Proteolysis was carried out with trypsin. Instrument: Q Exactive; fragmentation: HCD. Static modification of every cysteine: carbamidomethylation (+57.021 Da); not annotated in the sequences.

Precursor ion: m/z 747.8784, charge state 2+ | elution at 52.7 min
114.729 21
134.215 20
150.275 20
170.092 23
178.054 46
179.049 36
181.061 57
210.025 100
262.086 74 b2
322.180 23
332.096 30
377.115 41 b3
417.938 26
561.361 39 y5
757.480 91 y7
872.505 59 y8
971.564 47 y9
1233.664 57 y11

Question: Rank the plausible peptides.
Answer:
1. NM[Oxidation]DFVDPVSITLK (confidence 0.99)

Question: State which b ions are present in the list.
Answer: b2 and b3.

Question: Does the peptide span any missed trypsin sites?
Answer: Zero.

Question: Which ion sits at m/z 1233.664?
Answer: m/z 1233.664 corresponds to y11, i.e. the last 11 residues (DFVDPVSITLK), charge 1+.

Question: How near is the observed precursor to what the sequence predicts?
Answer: The m/z calculates to 747.8791, so the error is -0.9 ppm.